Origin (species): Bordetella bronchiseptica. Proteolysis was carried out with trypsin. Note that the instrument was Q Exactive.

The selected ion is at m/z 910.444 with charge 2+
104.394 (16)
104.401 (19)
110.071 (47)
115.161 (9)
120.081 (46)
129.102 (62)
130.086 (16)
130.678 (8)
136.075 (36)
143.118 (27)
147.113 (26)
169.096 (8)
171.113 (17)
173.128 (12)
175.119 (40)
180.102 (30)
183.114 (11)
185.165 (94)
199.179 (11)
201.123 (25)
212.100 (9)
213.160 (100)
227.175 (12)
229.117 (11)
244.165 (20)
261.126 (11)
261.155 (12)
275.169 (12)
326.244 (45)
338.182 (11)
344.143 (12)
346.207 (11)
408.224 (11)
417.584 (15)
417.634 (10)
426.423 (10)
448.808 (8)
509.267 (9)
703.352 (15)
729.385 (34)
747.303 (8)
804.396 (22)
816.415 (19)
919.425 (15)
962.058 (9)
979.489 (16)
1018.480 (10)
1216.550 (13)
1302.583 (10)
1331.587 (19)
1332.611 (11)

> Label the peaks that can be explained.
immonium H 110.071
immonium F 120.081
y1-H2O 129.102
y1-NH3 130.086
y1 147.113
a2 185.165
int. LL-CO 199.179
b2 213.160
int. LL 227.175
y2 261.155
b3 326.244
y3 408.224
y4 509.267
y6 703.352
y7 804.396
y8 919.425
y11-CH4SO 1216.550
y12-CH4SO 1331.587

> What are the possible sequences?
VLLVDDM[Oxidation]VDTGHTFNK
Probability correct: 0.99

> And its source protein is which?
Phosphoribosyl transferase domain protein (L490_2995, A0ABR4RC19), residues 97 to 112.